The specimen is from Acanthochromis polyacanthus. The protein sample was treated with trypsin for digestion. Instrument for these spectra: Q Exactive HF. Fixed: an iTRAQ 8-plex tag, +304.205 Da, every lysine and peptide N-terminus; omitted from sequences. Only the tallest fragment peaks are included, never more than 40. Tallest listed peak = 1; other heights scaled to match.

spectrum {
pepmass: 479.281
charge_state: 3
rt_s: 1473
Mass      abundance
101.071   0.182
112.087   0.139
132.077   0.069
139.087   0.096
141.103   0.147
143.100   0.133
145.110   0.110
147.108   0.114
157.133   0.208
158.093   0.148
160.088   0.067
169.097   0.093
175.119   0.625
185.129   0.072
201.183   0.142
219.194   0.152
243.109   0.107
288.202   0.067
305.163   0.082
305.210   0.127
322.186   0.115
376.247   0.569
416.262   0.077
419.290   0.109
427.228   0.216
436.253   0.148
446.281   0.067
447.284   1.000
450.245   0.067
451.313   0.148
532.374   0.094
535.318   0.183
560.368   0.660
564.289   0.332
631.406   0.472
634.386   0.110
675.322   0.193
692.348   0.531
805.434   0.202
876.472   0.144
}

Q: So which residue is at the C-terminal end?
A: Arginine, symbol R.

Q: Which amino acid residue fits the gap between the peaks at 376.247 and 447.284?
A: Spacing 71.037 -> alanine (A), residue mass 71.037.

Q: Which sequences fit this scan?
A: AALAIQNQFR
Certainty: firm

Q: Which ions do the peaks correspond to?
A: 175.119 [y1+ +R] | 322.186 [y2+ +F] | 450.245 [y3+ +Q] | 564.289 [y4+ +N] | 692.348 [y5+ +Q] | 805.434 [y6+ +I] | 876.472 [y7+ +A] | 376.247 [b1+ +A] | 447.284 [b2+ +A] | 560.368 [b3+ +L] | 631.406 [b4+ +A] | 158.093 [y1-NH3+] | 305.163 [y2-NH3+] | 675.322 [y5-NH3+] | 419.290 [a2+] | 532.374 [a3+] | 157.133 [internal-AL-CO] | 185.129 [internal-AL] | 243.109 [internal-QN] | 427.228 [internal-AIQN] | 101.071 [immonium Q] | 112.087 [immonium R-NH3] | 305.210 [whole tag]

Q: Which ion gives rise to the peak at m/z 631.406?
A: The ion observed at m/z 631.406 is b4+. It represents the first 4 residues (AALA), charge 1+.

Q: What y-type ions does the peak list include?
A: y1, y2, y3, y4, y5, y6 and y7.